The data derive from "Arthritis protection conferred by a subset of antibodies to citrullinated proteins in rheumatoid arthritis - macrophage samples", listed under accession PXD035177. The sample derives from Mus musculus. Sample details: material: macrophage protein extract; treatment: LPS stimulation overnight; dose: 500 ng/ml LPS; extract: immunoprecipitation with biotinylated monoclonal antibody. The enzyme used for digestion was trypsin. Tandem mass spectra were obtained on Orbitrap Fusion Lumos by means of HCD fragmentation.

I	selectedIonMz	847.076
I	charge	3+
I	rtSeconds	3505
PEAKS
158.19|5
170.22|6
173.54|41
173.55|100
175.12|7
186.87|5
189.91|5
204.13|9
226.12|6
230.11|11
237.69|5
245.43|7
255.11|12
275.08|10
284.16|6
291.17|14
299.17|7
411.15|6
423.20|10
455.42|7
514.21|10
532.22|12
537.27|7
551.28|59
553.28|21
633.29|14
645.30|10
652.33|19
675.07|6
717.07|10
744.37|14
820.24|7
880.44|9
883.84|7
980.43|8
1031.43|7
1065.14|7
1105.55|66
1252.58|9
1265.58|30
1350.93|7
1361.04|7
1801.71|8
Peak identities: y2 +GK = 204.13 | y3 +S = 291.17 | y5 +PY = 551.28 | y6 +T = 652.33 | y8 +DL = 880.44 | y10 +PQ = 1105.55 | y10 2+ = 553.28 | y11 +C[Carbamidomethyl] = 1265.58 | y11 2+ = 633.29 | b3 +GGC[Carbamidomethyl] = 275.08 | b6 +ASV = 532.22 | b7 +I = 645.30 | b8 +V = 744.37 | b6-H2O = 514.21 | internal PQ = 226.12 | internal TQ = 230.11
First choice: GGC[Carbamidomethyl]ASVIVSLTTQC[Carbamidomethyl]PQDLTPYSGK - 90%
PTMs: carbamidomethylation on C3 and carbamidomethylation on C14
Formula: C107H175N29O38S2
Theoretical neutral mass: 2538.2094 Da
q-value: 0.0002
Taxon: Mus musculus
Precursor neutral mass: 2538.206 Da
Order not shown by the fragments: G1-C3, A4-V6, S9-Q13, P15-Q16, D17-L18, P20-Y21, G23-K24